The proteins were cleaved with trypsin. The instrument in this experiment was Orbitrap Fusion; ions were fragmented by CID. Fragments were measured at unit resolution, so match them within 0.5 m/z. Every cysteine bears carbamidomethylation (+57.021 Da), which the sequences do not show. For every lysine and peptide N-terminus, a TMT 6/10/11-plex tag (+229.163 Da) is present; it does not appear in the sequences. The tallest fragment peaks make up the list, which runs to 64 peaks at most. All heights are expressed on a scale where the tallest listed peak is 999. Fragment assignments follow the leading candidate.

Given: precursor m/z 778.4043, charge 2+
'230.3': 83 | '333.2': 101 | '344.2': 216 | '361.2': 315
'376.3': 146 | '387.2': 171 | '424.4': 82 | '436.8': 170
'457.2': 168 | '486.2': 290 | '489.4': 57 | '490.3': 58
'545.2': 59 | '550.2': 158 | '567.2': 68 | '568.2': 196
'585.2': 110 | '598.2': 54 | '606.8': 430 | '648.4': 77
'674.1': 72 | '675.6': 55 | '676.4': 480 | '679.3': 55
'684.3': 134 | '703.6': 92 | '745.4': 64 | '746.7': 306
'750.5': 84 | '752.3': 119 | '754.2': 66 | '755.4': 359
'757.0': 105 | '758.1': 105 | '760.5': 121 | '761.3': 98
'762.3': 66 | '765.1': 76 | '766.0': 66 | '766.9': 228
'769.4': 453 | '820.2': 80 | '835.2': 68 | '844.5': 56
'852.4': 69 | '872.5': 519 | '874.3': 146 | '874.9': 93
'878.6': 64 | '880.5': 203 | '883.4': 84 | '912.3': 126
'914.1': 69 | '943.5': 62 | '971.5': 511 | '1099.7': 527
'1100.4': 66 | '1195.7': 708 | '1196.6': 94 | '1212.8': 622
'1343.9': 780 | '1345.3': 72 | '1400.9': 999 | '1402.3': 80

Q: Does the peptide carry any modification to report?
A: The answer is no.

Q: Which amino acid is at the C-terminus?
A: The residue is histidine (H).

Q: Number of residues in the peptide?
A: It contains 12 residues.

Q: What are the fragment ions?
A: 344.2 (y3 +MGH), 457.2 (y4 +L), 585.2 (y5 +Q), 684.3 (y6 +V), 880.5 (y8 +PV), 550.2 (y10(2+) +SM), 1195.7 (y11 +P), 598.2 (y11(2+)), 361.2 (b1 +M), 545.2 (b3 +PS), 676.4 (b4 +M), 872.5 (b6 +PV), 971.5 (b7 +V), 1099.7 (b8 +Q), 1212.8 (b9 +L), 1343.9 (b10 +M), 1400.9 (b11 +G), 567.2 (y5-H2O), 568.2 (y5-NH3), 755.4 (b5-H2O), 333.2 (a1), 648.4 (a4), 745.4 (a5), 844.5 (a6), 943.5 (a7), 769.4 (p-H2O(2+)), 1196.6 (y11+i)

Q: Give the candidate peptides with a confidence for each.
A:
#1 MPSMPVVQLMGH	99%